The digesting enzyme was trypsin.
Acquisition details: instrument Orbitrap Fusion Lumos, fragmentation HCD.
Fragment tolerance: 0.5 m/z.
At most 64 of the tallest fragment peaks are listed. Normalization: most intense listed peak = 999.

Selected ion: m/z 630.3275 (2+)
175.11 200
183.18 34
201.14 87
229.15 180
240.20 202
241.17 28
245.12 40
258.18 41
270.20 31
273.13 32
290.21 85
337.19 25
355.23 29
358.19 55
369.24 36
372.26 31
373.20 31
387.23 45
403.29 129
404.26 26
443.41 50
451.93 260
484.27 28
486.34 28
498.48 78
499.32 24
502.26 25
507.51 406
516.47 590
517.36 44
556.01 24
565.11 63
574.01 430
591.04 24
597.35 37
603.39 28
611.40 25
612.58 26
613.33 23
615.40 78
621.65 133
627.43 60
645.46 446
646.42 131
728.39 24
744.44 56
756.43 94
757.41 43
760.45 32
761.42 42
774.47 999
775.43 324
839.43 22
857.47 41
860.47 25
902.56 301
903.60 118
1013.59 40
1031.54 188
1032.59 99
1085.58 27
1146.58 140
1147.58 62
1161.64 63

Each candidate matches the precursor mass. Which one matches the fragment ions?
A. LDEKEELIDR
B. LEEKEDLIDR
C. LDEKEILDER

Pick A, LDEKEELIDR. Ion matches (b and y): 20 for A, 11 for B and 16 for C.

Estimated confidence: 99%
Peak annotations: y(1) (175.11) | a(2) (201.14) | b(2) (229.15) | y(2)-NH3 (273.13) | y(2) (290.21) | b(3) (358.19) | y(3) (403.29) | y(3) iso1 (404.26) | y(7) 2+ (451.93) | b(4) (486.34) | y(8)-H2O 2+ (507.51) | y(4) or y(8) 2+ (516.47) | y(9) 2+ (574.01) | b(5)-H2O (597.35) | b(5) (615.40) | precursor-H2O 2+ (621.65) | y(5)-H2O (627.43) | y(5) (645.46) | y(5) iso1 (646.42) | b(6) (744.44) | y(6)-H2O (756.43) | y(6) (774.47) | y(6) iso1 (775.43) | b(7)-H2O (839.43) | b(7) (857.47) | y(7) (902.56) | y(7) iso1 (903.60) | y(8)-H2O (1013.59) | y(8) (1031.54) | y(8) iso1 (1032.59) | b(9) (1085.58) | y(9) (1146.58) | y(9) iso1 (1147.58)